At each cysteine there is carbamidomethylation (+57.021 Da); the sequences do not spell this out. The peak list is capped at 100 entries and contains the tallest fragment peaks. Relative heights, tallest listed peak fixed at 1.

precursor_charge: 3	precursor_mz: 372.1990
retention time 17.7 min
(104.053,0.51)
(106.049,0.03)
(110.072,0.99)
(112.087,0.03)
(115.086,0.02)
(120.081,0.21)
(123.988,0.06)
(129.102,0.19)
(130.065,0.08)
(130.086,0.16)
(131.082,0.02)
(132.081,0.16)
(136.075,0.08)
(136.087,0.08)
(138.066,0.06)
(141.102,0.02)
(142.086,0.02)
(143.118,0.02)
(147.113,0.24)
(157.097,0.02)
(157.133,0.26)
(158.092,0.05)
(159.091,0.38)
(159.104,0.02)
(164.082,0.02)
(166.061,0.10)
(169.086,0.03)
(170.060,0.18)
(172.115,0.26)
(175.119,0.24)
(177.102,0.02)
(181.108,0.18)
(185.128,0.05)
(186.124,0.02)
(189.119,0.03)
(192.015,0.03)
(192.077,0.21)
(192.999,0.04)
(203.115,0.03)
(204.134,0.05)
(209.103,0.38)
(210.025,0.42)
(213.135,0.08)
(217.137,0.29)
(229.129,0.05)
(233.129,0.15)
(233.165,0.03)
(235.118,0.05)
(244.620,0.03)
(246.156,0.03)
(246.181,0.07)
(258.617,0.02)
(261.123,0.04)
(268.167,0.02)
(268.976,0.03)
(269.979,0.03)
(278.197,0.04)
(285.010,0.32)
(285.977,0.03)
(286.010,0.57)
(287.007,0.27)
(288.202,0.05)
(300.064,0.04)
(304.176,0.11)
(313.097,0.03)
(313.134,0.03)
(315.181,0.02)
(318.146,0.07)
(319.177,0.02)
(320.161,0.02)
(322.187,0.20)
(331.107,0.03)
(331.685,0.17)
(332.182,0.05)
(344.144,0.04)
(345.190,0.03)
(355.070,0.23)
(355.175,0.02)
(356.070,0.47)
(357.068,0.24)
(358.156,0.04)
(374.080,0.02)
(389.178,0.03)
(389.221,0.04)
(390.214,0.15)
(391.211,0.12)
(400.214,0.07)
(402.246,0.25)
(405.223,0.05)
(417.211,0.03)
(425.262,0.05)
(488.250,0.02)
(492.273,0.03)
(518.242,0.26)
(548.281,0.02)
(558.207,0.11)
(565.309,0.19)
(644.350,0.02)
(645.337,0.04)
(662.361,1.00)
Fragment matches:
* 662.36 = y6+
* 110.07 = immonium H
* 104.05 = immonium M
* 217.14 = a2+
* 402.25 = y4+
* 175.12 = y1+
* 322.19 = LAH internal
* 565.31 = y5+
* 331.69 = y6++
* 136.08 = immonium Y
* 318.15 = PYG internal
* 400.21 = y7++
* 158.09 = y1-NH3+
* 229.13 = y2-NH3+
* 645.34 = y6-NH3+
* 417.21 = PYGV internal
* 246.16 = y2+
* 112.09 = immonium R-NH3
* 492.27 = y9++
* 548.28 = y5-NH3+
* 320.16 = YGV internal
* 488.25 = PYGVA internal
What it could be:
1) MLAHPYGVAR - almost certain
Modified residues: none
Molecular formula: C50H79N15O12S
Mass error: -0.1 ppm
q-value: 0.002
Cleavage: one end was not made by the enzyme
Order taken from the database: L2-A3, G7-V8

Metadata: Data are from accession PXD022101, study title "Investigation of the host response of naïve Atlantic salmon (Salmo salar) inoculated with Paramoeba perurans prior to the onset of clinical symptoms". Organism of origin: Salmo salar. Naive Atlantic salmon were challenged with the amoeba Paramoeba perurans, the cause of amoebic gill disease, and gill and serum were sampled from unchallenged controls and at 2, 3, 4, 7, 9, 11 and 14 days post-inoculation (four fish per timepoint). Label-free proteomics compared each timepoint with naive controls to characterise the early host immune response. This deposit holds serum runs only. Sample conditions: material: blood serum. The digestion used trypsin. Data were collected with HCD fragmentation on Q Exactive.